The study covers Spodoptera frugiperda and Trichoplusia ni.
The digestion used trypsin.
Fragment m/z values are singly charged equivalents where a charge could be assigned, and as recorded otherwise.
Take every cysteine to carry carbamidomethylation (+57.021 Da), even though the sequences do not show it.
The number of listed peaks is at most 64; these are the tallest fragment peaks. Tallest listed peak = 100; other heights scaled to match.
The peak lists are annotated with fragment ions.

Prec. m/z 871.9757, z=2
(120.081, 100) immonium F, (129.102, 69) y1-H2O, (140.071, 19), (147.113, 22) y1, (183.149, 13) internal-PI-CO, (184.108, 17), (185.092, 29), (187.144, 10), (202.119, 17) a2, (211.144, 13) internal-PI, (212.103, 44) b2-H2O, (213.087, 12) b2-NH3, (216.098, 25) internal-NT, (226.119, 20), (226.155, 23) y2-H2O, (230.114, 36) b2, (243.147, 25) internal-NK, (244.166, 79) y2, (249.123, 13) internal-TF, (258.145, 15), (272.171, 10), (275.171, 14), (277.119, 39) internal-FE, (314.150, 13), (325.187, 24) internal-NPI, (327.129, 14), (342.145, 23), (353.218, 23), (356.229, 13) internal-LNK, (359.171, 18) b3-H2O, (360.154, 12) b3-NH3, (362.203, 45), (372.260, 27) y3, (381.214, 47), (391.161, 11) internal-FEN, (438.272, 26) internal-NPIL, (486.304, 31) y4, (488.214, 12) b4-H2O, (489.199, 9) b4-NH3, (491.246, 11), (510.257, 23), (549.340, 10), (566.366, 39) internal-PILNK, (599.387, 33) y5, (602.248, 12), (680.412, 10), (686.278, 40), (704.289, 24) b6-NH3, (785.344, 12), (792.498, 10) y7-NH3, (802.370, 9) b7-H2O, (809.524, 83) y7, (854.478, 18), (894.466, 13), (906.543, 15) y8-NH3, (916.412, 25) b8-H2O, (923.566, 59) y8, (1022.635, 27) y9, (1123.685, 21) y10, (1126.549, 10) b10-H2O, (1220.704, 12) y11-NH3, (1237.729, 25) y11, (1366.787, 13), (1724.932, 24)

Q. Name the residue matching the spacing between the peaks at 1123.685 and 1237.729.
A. They sit 114.044 apart, and that matches asparagine (N) (residue mass 114.043).

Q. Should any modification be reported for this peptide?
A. No modification to report.

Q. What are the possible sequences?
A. QTFENTVNPILNKPK
Confidence: high, 99%
Also possible: none found

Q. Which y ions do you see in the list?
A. y1, y2, y3, y4, y5, y7, y8, y9, y10 and y11.